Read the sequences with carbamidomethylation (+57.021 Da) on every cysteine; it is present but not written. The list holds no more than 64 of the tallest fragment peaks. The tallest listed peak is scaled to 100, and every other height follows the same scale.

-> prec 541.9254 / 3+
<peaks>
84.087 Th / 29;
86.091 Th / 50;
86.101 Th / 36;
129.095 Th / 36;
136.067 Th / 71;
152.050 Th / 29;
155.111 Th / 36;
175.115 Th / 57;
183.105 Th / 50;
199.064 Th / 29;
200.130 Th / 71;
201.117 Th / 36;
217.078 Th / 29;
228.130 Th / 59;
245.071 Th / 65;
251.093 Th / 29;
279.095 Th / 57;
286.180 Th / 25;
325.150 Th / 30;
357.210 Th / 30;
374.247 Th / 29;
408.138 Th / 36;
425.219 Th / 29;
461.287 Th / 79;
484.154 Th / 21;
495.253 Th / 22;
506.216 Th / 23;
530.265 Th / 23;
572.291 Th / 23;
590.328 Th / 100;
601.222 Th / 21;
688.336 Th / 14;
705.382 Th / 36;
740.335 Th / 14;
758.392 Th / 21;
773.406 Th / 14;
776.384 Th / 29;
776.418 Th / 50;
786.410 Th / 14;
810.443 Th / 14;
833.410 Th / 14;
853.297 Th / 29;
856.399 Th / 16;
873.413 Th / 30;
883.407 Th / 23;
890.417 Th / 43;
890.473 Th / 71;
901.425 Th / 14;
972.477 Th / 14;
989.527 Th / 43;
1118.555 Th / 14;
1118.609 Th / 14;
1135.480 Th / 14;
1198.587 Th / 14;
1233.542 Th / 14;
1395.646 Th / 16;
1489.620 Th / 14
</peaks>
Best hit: NLYDEVNADESAKR [0.99]
Mods: none
Monoisotopic mass: 1622.7536 Da
Share of listed intensity explained: 33%
Bonds covered: 10 of 13
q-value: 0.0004
Protein: UPF0342 protein YheA (yheA, O07542)
Taxon: Bacillus subtilis
Neutral mass: 1622.754 Da
Matched peaks:
590.33 → y(5)
461.29 → y(4)
228.13 → b(2)
175.12 → y(1)
890.42 → y(8)
408.14 → YDE internal
873.41 → y(8)-NH3
374.25 → y(3)
776.38 → y(7)
286.18 → y(2)-NH3
506.22 → b(4)
495.25 → y(9)^2
758.39 → y(7)-H2O
688.34 → y(6)-NH3
972.48 → y(9)-NH3
1118.56 → y(10)
1233.54 → y(11)

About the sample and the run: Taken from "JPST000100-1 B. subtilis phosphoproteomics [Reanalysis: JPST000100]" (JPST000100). Organism of origin: Bacillus subtilis. Sample conditions: extract: phosphopeptide enrichment. The peptides come from proteins digested with trypsin. Source instrument: TripleTOF 5600.